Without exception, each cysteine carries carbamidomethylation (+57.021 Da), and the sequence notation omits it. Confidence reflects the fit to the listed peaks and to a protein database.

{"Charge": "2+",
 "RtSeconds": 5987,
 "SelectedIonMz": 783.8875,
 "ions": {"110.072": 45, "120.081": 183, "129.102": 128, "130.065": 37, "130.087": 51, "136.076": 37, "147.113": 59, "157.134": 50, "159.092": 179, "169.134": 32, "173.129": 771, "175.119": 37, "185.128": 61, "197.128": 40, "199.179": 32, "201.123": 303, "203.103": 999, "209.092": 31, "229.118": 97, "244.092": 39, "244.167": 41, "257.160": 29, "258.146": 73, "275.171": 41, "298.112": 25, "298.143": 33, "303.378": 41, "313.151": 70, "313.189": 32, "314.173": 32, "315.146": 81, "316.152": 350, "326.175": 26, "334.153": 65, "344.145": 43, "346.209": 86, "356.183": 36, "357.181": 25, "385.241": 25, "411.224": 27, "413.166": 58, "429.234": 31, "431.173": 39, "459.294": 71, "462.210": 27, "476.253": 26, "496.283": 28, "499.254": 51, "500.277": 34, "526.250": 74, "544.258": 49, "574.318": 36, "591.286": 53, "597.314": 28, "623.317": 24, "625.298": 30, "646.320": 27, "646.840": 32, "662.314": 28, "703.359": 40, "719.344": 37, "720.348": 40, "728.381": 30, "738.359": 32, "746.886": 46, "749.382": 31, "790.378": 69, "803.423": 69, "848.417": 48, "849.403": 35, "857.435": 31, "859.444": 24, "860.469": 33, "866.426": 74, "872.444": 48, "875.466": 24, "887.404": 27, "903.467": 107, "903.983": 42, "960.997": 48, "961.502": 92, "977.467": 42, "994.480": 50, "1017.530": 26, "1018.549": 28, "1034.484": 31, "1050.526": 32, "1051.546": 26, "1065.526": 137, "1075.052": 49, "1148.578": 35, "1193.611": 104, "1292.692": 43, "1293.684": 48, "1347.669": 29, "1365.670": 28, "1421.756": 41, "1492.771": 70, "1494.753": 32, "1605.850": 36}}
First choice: ALQDAFSGLFWQPS
Est. probability: 0.99
Other contenders: none close
Mods: none | Molecular formula: C74H103N17O21 | Calculated monoisotopic mass: 1565.7514 Da | Error: +5.7 ppm | Intensity explained: 28% | Cleavages seen: 8 of 13 | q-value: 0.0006 | Protein: CDK-activating kinase assembly factor MAT1 (MNAT1, P51948) | Protein's organism: Homo sapiens | Neutral mass: 1565.760 Da | Stretches of unproven order: A1-L2, D4-A5, S7-G8, W11-Q12, P13-S14
Fragment matches: 120.08 immonium F | 157.13 a2+ | 159.09 immonium W | 185.13 b2+ | 203.10 y2+ | 258.15 internal-SGL | 313.15 y3-H2O+ | 313.19 b3+ | 499.25 b5+ | 646.32 b6+ | 790.38 b8+ | 875.47 a9+ | 903.47 b9+ | 1050.53 b10+

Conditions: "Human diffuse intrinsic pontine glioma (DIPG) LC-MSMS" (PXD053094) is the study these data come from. The biological material was derived from Homo sapiens. Whole-cell lysates of DIPG cells immunoprecipitated with anti-Flag affinity gel, eluates run on SDS-PAGE, Coomassie-stained bands excised, in-gel digested and analysed by LC-MS/MS on a Q Exactive HF; database search against human UniProt at 1% FDR. Conditions of this sample: material: anti-Flag immunoprecipitate from whole-cell lysate; extract: Flag affinity pull-down, SDS-PAGE gel bands. Proteins were subjected to digestion with trypsin. The instrument was Q Exactive HF, and the fragmentation method was HCD.